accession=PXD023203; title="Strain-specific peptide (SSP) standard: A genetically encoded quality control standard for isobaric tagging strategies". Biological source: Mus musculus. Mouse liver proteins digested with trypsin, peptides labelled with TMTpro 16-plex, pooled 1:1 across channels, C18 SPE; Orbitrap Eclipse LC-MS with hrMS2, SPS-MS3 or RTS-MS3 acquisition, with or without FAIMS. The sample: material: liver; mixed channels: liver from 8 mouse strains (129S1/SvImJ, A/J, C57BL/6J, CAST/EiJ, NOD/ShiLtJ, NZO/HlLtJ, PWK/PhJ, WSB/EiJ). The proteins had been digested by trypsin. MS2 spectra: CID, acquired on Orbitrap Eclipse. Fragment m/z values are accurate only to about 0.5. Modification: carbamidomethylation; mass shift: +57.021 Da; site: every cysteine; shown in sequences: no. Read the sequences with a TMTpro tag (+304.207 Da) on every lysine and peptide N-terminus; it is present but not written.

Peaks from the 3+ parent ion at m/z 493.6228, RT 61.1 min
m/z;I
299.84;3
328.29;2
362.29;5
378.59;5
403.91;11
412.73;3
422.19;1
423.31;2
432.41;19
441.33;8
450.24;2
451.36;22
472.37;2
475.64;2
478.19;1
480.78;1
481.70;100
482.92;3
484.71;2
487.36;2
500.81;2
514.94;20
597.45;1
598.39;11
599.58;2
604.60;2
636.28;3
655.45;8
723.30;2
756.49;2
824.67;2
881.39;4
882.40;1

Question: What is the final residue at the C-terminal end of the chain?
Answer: K, lysine.

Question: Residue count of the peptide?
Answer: 8 residues.

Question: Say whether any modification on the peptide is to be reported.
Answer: Yes. The peptide carries the following: oxidation on M2.

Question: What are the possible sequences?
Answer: AM[Oxidation]LSTGFK
Est. probability: 99%
Runners-up: -

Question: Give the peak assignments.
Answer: y1 = 451.36; y2 = 598.39; y2++ = 299.84; y3 = 655.45; y3++ = 328.29; y4 = 756.49; b3 = 636.28; b4 = 723.30; b4++ = 362.29; b5++ = 412.73; b6 = 881.39; b6++ = 441.33; b7++ = 514.94; b5-H2O++ = 403.91; b6-H2O++ = 432.41; y2 M+1 = 599.58; b6 M+1 = 882.40

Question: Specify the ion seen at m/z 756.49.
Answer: That peak, m/z 756.49, is y4: the last 4 residues (TGFK), charge 1+.

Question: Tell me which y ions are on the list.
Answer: y1, y2, y3 and y4.

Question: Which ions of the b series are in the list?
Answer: b3, b4, b5, b6 and b7.